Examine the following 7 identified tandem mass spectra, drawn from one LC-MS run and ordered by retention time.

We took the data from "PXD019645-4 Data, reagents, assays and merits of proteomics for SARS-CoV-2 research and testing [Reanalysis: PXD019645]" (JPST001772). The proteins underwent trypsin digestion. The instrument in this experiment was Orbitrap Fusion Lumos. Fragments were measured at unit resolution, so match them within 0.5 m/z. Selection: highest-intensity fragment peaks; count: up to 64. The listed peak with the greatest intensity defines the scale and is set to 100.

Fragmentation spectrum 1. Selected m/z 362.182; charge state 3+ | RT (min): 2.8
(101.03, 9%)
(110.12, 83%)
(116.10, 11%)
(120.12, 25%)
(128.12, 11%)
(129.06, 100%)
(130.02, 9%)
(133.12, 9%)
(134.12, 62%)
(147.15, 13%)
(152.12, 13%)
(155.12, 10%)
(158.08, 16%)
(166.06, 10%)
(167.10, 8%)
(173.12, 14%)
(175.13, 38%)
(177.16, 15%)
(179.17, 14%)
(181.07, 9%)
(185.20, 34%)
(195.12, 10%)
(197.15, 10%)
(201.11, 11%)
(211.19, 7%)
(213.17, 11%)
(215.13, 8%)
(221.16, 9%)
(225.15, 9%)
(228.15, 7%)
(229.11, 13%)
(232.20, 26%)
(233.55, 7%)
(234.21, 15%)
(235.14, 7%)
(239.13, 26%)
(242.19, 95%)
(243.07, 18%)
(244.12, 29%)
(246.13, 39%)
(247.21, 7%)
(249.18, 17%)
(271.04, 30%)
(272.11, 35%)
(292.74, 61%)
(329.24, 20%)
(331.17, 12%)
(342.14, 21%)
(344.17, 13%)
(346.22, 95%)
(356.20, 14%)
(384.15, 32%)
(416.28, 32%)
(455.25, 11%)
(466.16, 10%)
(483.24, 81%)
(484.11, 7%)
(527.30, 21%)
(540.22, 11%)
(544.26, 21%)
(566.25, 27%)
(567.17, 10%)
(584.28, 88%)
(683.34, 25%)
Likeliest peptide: QC[+57.0215]LVTHNGR [0.99]
Chemical formula: C43H73N17O14S
Calculated monoisotopic mass: 1083.5244 Da
Backbone bonds with an ion: 6 of 8
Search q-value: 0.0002
What each peak is:
(101.03, 9%) [a1]
(110.12, 83%) [Imm-H]
(116.10, 11%) [none]
(120.12, 25%) [none]
(128.12, 11%) [none]
(129.06, 100%) [none]
(130.02, 9%) [none]
(133.12, 9%) [none]
(134.12, 62%) [none]
(147.15, 13%) [none]
(152.12, 13%) [none]
(155.12, 10%) [none]
(158.08, 16%) [y1-NH3]
(166.06, 10%) [none]
(167.10, 8%) [none]
(173.12, 14%) [none]
(175.13, 38%) [y1]
(177.16, 15%) [none]
(179.17, 14%) [none]
(181.07, 9%) [none]
(185.20, 34%) [none]
(195.12, 10%) [none]
(197.15, 10%) [none]
(201.11, 11%) [none]
(211.19, 7%) [none]
(213.17, 11%) [none]
(215.13, 8%) [y2-NH3]
(221.16, 9%) [none]
(225.15, 9%) [none]
(228.15, 7%) [none]
(229.11, 13%) [none]
(232.20, 26%) [y2]
(233.55, 7%) [none]
(234.21, 15%) [none]
(235.14, 7%) [none]
(239.13, 26%) [none]
(242.19, 95%) [y4^2]
(243.07, 18%) [none]
(244.12, 29%) [none]
(246.13, 39%) [none]
(247.21, 7%) [none]
(249.18, 17%) [none]
(271.04, 30%) [none]
(272.11, 35%) [b2-NH3]
(292.74, 61%) [y5^2]
(329.24, 20%) [none]
(331.17, 12%) [none]
(342.14, 21%) [y6^2]
(344.17, 13%) [none]
(346.22, 95%) [y3]
(356.20, 14%) [parent-H2O^3]
(384.15, 32%) [b3-H2O]
(416.28, 32%) [none]
(455.25, 11%) [none]
(466.16, 10%) [none]
(483.24, 81%) [y4]
(484.11, 7%) [y4 13C]
(527.30, 21%) [none]
(540.22, 11%) [none]
(544.26, 21%) [none]
(566.25, 27%) [none]
(567.17, 10%) [none]
(584.28, 88%) [y5]
(683.34, 25%) [y6]

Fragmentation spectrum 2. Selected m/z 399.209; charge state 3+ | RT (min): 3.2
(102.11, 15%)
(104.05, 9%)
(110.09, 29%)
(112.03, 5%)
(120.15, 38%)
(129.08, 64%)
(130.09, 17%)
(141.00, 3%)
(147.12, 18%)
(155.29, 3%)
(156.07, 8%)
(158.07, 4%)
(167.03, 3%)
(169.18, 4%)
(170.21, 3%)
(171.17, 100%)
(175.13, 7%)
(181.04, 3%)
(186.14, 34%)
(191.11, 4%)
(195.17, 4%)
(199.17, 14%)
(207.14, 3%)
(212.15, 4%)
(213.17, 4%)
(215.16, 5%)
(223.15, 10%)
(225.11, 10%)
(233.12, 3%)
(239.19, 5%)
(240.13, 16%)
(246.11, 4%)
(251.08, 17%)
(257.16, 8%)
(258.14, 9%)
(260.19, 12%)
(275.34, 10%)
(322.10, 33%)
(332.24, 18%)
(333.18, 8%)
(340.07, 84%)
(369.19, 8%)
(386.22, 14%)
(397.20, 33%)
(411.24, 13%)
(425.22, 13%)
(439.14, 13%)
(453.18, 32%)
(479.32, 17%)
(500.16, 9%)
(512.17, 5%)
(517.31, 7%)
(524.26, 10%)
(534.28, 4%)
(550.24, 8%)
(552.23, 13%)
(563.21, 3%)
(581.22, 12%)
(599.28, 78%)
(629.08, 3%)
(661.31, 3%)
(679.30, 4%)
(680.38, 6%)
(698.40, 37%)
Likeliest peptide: KQEMEAFGKK [0.99]
Chemical formula: C52H86N14O16S
Calculated monoisotopic mass: 1194.6067 Da
Backbone bonds with an ion: 8 of 9
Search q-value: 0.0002
What each peak is:
(102.11, 15%) [none]
(104.05, 9%) [Imm-M]
(110.09, 29%) [none]
(112.03, 5%) [none]
(120.15, 38%) [Imm-F]
(129.08, 64%) [y1-H2O or b2^2]
(130.09, 17%) [none]
(141.00, 3%) [none]
(147.12, 18%) [y1]
(155.29, 3%) [none]
(156.07, 8%) [none]
(158.07, 4%) [none]
(167.03, 3%) [none]
(169.18, 4%) [none]
(170.21, 3%) [none]
(171.17, 100%) [none]
(175.13, 7%) [none]
(181.04, 3%) [none]
(186.14, 34%) [none]
(191.11, 4%) [none]
(195.17, 4%) [none]
(199.17, 14%) [none]
(207.14, 3%) [none]
(212.15, 4%) [none]
(213.17, 4%) [none]
(215.16, 5%) [none]
(223.15, 10%) [none]
(225.11, 10%) [none]
(233.12, 3%) [none]
(239.19, 5%) [b2-H2O]
(240.13, 16%) [b2-NH3 or y4^2]
(246.11, 4%) [none]
(251.08, 17%) [none]
(257.16, 8%) [none]
(258.14, 9%) [y2-NH3]
(260.19, 12%) [none]
(275.34, 10%) [y2]
(322.10, 33%) [none]
(332.24, 18%) [y3]
(333.18, 8%) [none]
(340.07, 84%) [y6^2]
(369.19, 8%) [b3-NH3]
(386.22, 14%) [b3]
(397.20, 33%) [none]
(411.24, 13%) [none]
(425.22, 13%) [none]
(439.14, 13%) [none]
(453.18, 32%) [none]
(479.32, 17%) [y4]
(500.16, 9%) [b4-NH3]
(512.17, 5%) [none]
(517.31, 7%) [b4]
(524.26, 10%) [none]
(534.28, 4%) [y9^2]
(550.24, 8%) [y5]
(552.23, 13%) [none]
(563.21, 3%) [none]
(581.22, 12%) [none]
(599.28, 78%) [none]
(629.08, 3%) [none]
(661.31, 3%) [none]
(679.30, 4%) [y6]
(680.38, 6%) [none]
(698.40, 37%) [none]

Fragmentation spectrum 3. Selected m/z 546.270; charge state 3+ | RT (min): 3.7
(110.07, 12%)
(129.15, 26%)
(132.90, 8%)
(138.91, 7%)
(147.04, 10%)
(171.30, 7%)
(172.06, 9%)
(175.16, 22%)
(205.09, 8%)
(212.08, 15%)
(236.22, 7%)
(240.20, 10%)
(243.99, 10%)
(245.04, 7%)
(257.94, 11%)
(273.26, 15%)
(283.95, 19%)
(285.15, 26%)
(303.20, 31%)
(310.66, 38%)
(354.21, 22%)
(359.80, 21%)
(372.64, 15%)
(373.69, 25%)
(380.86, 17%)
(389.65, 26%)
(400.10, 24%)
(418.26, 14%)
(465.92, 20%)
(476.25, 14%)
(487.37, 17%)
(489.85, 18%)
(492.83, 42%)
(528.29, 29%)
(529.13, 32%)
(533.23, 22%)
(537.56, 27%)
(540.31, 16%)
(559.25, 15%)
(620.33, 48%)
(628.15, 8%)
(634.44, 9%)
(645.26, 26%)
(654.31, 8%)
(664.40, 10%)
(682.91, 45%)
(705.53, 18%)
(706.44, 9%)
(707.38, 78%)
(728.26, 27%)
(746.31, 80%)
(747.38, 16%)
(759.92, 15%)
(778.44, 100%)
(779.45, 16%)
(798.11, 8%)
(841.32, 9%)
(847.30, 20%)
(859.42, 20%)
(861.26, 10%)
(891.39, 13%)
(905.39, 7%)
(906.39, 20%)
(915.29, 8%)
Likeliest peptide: KGSPC[+57.0215]DTLASSTEKR [0.99]
Chemical formula: C65H113N21O26S
Calculated monoisotopic mass: 1635.7886 Da
Backbone bonds with an ion: 10 of 14
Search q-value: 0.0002
What each peak is:
(110.07, 12%) [none]
(129.15, 26%) [none]
(132.90, 8%) [none]
(138.91, 7%) [none]
(147.04, 10%) [none]
(171.30, 7%) [none]
(172.06, 9%) [none]
(175.16, 22%) [y1]
(205.09, 8%) [none]
(212.08, 15%) [none]
(236.22, 7%) [none]
(240.20, 10%) [none]
(243.99, 10%) [none]
(245.04, 7%) [none]
(257.94, 11%) [none]
(273.26, 15%) [b3]
(283.95, 19%) [none]
(285.15, 26%) [y2-H2O]
(303.20, 31%) [y2]
(310.66, 38%) [y5^2]
(354.21, 22%) [y6^2]
(359.80, 21%) [none]
(372.64, 15%) [none]
(373.69, 25%) [b7^2]
(380.86, 17%) [none]
(389.65, 26%) [y7^2]
(400.10, 24%) [none]
(418.26, 14%) [none]
(465.92, 20%) [b9^2]
(476.25, 14%) [none]
(487.37, 17%) [none]
(489.85, 18%) [none]
(492.83, 42%) [none]
(528.29, 29%) [none]
(529.13, 32%) [none]
(533.23, 22%) [y4]
(537.56, 27%) [none]
(540.31, 16%) [parent-H2O^3]
(559.25, 15%) [none]
(620.33, 48%) [y5]
(628.15, 8%) [b6-NH3]
(634.44, 9%) [y11^2]
(645.26, 26%) [b6]
(654.31, 8%) [none]
(664.40, 10%) [none]
(682.91, 45%) [y12^2]
(705.53, 18%) [none]
(706.44, 9%) [none]
(707.38, 78%) [y6]
(728.26, 27%) [b7-H2O]
(746.31, 80%) [b7]
(747.38, 16%) [b7 13C]
(759.92, 15%) [none]
(778.44, 100%) [y7]
(779.45, 16%) [y7 13C]
(798.11, 8%) [none]
(841.32, 9%) [none]
(847.30, 20%) [none]
(859.42, 20%) [b8]
(861.26, 10%) [none]
(891.39, 13%) [y8]
(905.39, 7%) [none]
(906.39, 20%) [none]
(915.29, 8%) [none]

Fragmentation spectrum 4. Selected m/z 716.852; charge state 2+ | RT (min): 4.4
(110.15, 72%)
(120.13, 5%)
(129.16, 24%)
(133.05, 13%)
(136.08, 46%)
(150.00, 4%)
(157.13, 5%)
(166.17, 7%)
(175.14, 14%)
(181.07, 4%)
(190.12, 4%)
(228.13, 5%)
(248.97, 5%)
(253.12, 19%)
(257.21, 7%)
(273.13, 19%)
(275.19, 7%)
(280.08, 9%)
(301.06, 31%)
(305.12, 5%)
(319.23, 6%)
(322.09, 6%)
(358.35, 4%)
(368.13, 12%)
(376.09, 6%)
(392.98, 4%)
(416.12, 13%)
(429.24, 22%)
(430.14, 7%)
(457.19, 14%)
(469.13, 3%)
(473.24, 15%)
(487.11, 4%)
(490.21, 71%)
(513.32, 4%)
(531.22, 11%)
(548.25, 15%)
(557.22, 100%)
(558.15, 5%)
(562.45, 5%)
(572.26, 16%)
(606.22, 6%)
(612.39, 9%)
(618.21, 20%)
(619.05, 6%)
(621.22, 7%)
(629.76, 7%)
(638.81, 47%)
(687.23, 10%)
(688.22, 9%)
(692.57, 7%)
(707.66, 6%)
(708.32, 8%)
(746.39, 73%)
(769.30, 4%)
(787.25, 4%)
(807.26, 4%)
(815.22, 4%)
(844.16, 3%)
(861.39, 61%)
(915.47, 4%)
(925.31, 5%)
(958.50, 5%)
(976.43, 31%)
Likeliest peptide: GVYHDDKQPAFR [0.99]
Chemical formula: C64H93N19O19
Calculated monoisotopic mass: 1431.6895 Da
Backbone bonds with an ion: 9 of 11
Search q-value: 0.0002
What each peak is:
(110.15, 72%) [Imm-H]
(120.13, 5%) [Imm-F]
(129.16, 24%) [a2]
(133.05, 13%) [none]
(136.08, 46%) [Imm-Y]
(150.00, 4%) [none]
(157.13, 5%) [none]
(166.17, 7%) [none]
(175.14, 14%) [y1]
(181.07, 4%) [none]
(190.12, 4%) [none]
(228.13, 5%) [none]
(248.97, 5%) [none]
(253.12, 19%) [none]
(257.21, 7%) [none]
(273.13, 19%) [none]
(275.19, 7%) [none]
(280.08, 9%) [none]
(301.06, 31%) [none]
(305.12, 5%) [y2-NH3]
(319.23, 6%) [none]
(322.09, 6%) [y2]
(358.35, 4%) [none]
(368.13, 12%) [none]
(376.09, 6%) [y3-NH3]
(392.98, 4%) [none]
(416.12, 13%) [none]
(429.24, 22%) [a4]
(430.14, 7%) [none]
(457.19, 14%) [b4]
(469.13, 3%) [none]
(473.24, 15%) [y4-NH3]
(487.11, 4%) [none]
(490.21, 71%) [y4]
(513.32, 4%) [none]
(531.22, 11%) [none]
(548.25, 15%) [none]
(557.22, 100%) [y9^2]
(558.15, 5%) [none]
(562.45, 5%) [none]
(572.26, 16%) [b5]
(606.22, 6%) [none]
(612.39, 9%) [none]
(618.21, 20%) [y5]
(619.05, 6%) [y5 13C]
(621.22, 7%) [none]
(629.76, 7%) [none]
(638.81, 47%) [y10^2]
(687.23, 10%) [b6]
(688.22, 9%) [none]
(692.57, 7%) [none]
(707.66, 6%) [none]
(708.32, 8%) [none]
(746.39, 73%) [y6]
(769.30, 4%) [none]
(787.25, 4%) [none]
(807.26, 4%) [none]
(815.22, 4%) [b7]
(844.16, 3%) [none]
(861.39, 61%) [y7]
(915.47, 4%) [none]
(925.31, 5%) [b8-H2O]
(958.50, 5%) [y8-H2O]
(976.43, 31%) [y8]

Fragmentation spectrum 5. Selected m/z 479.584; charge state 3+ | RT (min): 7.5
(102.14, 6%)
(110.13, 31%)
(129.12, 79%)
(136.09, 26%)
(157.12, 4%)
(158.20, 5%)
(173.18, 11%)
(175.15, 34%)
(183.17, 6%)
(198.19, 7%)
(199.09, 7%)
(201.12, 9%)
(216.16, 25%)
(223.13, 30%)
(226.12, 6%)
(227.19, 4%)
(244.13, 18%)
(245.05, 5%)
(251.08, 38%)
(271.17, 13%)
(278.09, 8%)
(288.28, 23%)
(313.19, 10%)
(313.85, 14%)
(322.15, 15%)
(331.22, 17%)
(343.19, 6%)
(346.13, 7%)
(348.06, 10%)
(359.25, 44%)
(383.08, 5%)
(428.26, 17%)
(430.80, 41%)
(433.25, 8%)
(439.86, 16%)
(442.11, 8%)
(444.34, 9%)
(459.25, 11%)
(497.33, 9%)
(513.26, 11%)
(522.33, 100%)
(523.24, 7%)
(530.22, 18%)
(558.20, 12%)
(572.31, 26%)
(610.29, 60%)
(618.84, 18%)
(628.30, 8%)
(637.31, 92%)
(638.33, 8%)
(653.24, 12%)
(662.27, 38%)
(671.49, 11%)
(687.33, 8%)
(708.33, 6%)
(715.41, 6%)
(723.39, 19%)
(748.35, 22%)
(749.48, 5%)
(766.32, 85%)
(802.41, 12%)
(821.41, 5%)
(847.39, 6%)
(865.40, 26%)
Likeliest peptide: ISKDQVEDYALR [0.99]
Chemical formula: C62H101N17O22
Calculated monoisotopic mass: 1435.7307 Da
Backbone bonds with an ion: 10 of 11
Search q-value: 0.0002
What each peak is:
(102.14, 6%) [none]
(110.13, 31%) [none]
(129.12, 79%) [none]
(136.09, 26%) [Imm-Y]
(157.12, 4%) [y1-H2O]
(158.20, 5%) [none]
(173.18, 11%) [a2]
(175.15, 34%) [y1]
(183.17, 6%) [b2-H2O]
(198.19, 7%) [none]
(199.09, 7%) [none]
(201.12, 9%) [b2]
(216.16, 25%) [none]
(223.13, 30%) [none]
(226.12, 6%) [none]
(227.19, 4%) [none]
(244.13, 18%) [none]
(245.05, 5%) [none]
(251.08, 38%) [none]
(271.17, 13%) [y2-NH3]
(278.09, 8%) [none]
(288.28, 23%) [y2]
(313.19, 10%) [none]
(313.85, 14%) [none]
(322.15, 15%) [none]
(331.22, 17%) [none]
(343.19, 6%) [none]
(346.13, 7%) [none]
(348.06, 10%) [none]
(359.25, 44%) [y3]
(383.08, 5%) [none]
(428.26, 17%) [none]
(430.80, 41%) [none]
(433.25, 8%) [y7^2]
(439.86, 16%) [none]
(442.11, 8%) [y11^3]
(444.34, 9%) [b4]
(459.25, 11%) [none]
(497.33, 9%) [y8^2]
(513.26, 11%) [none]
(522.33, 100%) [y4]
(523.24, 7%) [y4 13C]
(530.22, 18%) [none]
(558.20, 12%) [none]
(572.31, 26%) [b5]
(610.29, 60%) [none]
(618.84, 18%) [y10^2]
(628.30, 8%) [none]
(637.31, 92%) [y5]
(638.33, 8%) [y5 13C]
(653.24, 12%) [none]
(662.27, 38%) [y11^2]
(671.49, 11%) [b6]
(687.33, 8%) [none]
(708.33, 6%) [none]
(715.41, 6%) [none]
(723.39, 19%) [none]
(748.35, 22%) [y6-H2O]
(749.48, 5%) [y6-H2O 13C]
(766.32, 85%) [y6]
(802.41, 12%) [none]
(821.41, 5%) [none]
(847.39, 6%) [y7-H2O]
(865.40, 26%) [y7]

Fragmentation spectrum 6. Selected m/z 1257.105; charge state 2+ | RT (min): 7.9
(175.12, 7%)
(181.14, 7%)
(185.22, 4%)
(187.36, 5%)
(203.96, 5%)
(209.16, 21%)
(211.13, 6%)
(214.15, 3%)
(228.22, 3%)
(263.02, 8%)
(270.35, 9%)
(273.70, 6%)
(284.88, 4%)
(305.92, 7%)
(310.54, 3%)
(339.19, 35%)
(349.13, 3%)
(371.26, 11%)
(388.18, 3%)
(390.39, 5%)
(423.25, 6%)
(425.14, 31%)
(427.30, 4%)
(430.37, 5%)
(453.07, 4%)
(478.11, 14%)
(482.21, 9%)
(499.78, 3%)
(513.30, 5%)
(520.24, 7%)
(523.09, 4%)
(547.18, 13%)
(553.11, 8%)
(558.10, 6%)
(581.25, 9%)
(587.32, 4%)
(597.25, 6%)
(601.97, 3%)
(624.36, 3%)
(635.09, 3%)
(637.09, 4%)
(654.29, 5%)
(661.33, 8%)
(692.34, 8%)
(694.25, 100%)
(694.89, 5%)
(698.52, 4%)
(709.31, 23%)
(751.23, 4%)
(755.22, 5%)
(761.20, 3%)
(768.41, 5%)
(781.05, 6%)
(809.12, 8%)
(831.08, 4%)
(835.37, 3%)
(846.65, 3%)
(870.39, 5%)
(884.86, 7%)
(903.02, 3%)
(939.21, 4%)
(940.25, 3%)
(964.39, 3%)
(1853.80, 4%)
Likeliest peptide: AHPLQLEQSSDPSNSIDGPDHLR [0.99]
Chemical formula: C105H165N33O39
Calculated monoisotopic mass: 2512.1942 Da
Backbone bonds with an ion: 11 of 22
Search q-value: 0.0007
What each peak is:
(175.12, 7%) [y1]
(181.14, 7%) [a2]
(185.22, 4%) [none]
(187.36, 5%) [none]
(203.96, 5%) [none]
(209.16, 21%) [b2]
(211.13, 6%) [none]
(214.15, 3%) [none]
(228.22, 3%) [none]
(263.02, 8%) [none]
(270.35, 9%) [none]
(273.70, 6%) [none]
(284.88, 4%) [none]
(305.92, 7%) [b3]
(310.54, 3%) [none]
(339.19, 35%) [none]
(349.13, 3%) [none]
(371.26, 11%) [none]
(388.18, 3%) [none]
(390.39, 5%) [none]
(423.25, 6%) [none]
(425.14, 31%) [y3]
(427.30, 4%) [none]
(430.37, 5%) [none]
(453.07, 4%) [none]
(478.11, 14%) [none]
(482.21, 9%) [none]
(499.78, 3%) [none]
(513.30, 5%) [none]
(520.24, 7%) [none]
(523.09, 4%) [y4-NH3]
(547.18, 13%) [b5]
(553.11, 8%) [none]
(558.10, 6%) [none]
(581.25, 9%) [none]
(587.32, 4%) [none]
(597.25, 6%) [none]
(601.97, 3%) [none]
(624.36, 3%) [none]
(635.09, 3%) [none]
(637.09, 4%) [y5]
(654.29, 5%) [y12^2]
(661.33, 8%) [none]
(692.34, 8%) [none]
(694.25, 100%) [y6]
(694.89, 5%) [none]
(698.52, 4%) [none]
(709.31, 23%) [none]
(751.23, 4%) [none]
(755.22, 5%) [y14^2]
(761.20, 3%) [a7]
(768.41, 5%) [none]
(781.05, 6%) [none]
(809.12, 8%) [y7]
(831.08, 4%) [none]
(835.37, 3%) [none]
(846.65, 3%) [none]
(870.39, 5%) [none]
(884.86, 7%) [none]
(903.02, 3%) [none]
(939.21, 4%) [none]
(940.25, 3%) [none]
(964.39, 3%) [none]
(1853.80, 4%) [y17]

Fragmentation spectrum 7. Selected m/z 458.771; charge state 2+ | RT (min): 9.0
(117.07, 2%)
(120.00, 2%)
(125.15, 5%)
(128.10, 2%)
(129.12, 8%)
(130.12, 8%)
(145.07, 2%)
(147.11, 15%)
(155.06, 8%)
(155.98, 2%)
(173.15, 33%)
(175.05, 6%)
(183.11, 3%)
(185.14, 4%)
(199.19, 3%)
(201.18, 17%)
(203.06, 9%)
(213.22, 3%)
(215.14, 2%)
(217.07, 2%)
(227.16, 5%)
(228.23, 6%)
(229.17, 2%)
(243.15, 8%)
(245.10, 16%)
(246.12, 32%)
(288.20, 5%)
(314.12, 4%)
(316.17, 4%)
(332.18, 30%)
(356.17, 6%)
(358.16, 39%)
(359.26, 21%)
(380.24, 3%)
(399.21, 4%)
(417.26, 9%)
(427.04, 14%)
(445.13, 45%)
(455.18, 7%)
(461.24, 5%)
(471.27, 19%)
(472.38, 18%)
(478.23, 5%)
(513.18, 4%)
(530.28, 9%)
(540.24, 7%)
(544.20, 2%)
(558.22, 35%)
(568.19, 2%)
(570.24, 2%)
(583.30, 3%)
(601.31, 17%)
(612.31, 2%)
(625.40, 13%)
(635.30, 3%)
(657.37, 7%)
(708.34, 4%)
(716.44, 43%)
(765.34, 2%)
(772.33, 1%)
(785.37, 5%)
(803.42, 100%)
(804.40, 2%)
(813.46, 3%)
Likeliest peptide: LSDELLVK [0.99]
Chemical formula: C41H73N9O14
Calculated monoisotopic mass: 915.5277 Da
Backbone bonds with an ion: 7 of 7
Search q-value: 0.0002
What each peak is:
(117.07, 2%) [none]
(120.00, 2%) [none]
(125.15, 5%) [none]
(128.10, 2%) [none]
(129.12, 8%) [y1-H2O]
(130.12, 8%) [none]
(145.07, 2%) [none]
(147.11, 15%) [y1]
(155.06, 8%) [none]
(155.98, 2%) [none]
(173.15, 33%) [a2]
(175.05, 6%) [none]
(183.11, 3%) [b2-H2O]
(185.14, 4%) [none]
(199.19, 3%) [none]
(201.18, 17%) [b2]
(203.06, 9%) [none]
(213.22, 3%) [none]
(215.14, 2%) [none]
(217.07, 2%) [none]
(227.16, 5%) [none]
(228.23, 6%) [none]
(229.17, 2%) [none]
(243.15, 8%) [none]
(245.10, 16%) [none]
(246.12, 32%) [y2]
(288.20, 5%) [a3]
(314.12, 4%) [none]
(316.17, 4%) [b3]
(332.18, 30%) [none]
(356.17, 6%) [none]
(358.16, 39%) [none]
(359.26, 21%) [y3]
(380.24, 3%) [none]
(399.21, 4%) [none]
(417.26, 9%) [none]
(427.04, 14%) [none]
(445.13, 45%) [b4]
(455.18, 7%) [none]
(461.24, 5%) [none]
(471.27, 19%) [none]
(472.38, 18%) [y4]
(478.23, 5%) [none]
(513.18, 4%) [none]
(530.28, 9%) [a5]
(540.24, 7%) [b5-H2O]
(544.20, 2%) [none]
(558.22, 35%) [b5]
(568.19, 2%) [none]
(570.24, 2%) [none]
(583.30, 3%) [y5-H2O]
(601.31, 17%) [y5]
(612.31, 2%) [none]
(625.40, 13%) [none]
(635.30, 3%) [none]
(657.37, 7%) [none]
(708.34, 4%) [none]
(716.44, 43%) [y6]
(765.34, 2%) [none]
(772.33, 1%) [none]
(785.37, 5%) [y7-H2O]
(803.42, 100%) [y7]
(804.40, 2%) [y7 13C]
(813.46, 3%) [none]